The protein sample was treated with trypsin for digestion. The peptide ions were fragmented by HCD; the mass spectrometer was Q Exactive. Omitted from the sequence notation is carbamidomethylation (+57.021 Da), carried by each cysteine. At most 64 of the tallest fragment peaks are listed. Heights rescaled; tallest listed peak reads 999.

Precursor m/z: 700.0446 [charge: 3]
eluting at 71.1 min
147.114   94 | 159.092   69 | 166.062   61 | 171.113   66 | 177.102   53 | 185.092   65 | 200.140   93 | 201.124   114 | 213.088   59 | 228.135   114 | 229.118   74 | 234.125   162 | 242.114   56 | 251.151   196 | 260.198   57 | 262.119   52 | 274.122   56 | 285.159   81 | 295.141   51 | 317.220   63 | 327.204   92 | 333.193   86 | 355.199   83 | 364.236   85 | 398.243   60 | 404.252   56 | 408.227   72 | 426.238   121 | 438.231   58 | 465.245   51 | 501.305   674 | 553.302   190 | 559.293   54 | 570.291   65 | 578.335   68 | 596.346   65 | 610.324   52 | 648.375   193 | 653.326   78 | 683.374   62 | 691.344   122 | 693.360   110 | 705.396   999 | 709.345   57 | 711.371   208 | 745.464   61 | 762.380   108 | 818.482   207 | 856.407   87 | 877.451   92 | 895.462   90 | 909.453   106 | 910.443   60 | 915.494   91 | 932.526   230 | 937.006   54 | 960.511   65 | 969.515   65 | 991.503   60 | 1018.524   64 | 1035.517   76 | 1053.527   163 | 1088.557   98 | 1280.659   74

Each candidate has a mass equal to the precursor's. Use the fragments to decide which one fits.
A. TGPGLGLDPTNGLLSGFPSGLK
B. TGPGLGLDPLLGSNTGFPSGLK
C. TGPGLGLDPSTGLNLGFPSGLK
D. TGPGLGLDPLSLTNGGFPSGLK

C, that is, TGPGLGLDPSTGLNLGFPSGLK.

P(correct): 99%
Labelled peaks:
  705.396 y7
  501.305 y5
  932.526 y9
  711.371 b8
  818.482 y8
  648.375 y6
  553.302 internal-PGLGLD
  1053.527 b12
  426.238 b5
  201.124 internal-LD-CO
  228.135 a3
  693.360 b8-H2O
  147.114 y1
  877.451 b10-H2O
  915.494 y9-NH3
  895.462 b10
  355.199 internal-PSGL
  285.159 internal-GLN
  1035.517 b12-H2O
  229.118 internal-LD
  1280.659 b14
  408.227 b5-H2O
  578.335 b7-H2O
  171.113 internal-GL
  596.346 b7
  570.291 internal-PSTGLN
  185.092 internal-PS
  317.220 y3
  683.374 a8
  398.243 a5
  213.088 internal-DP
  260.198 y2
  404.252 y4
  242.114 internal-PSG
  465.245 b6-H2O
  295.141 b4-H2O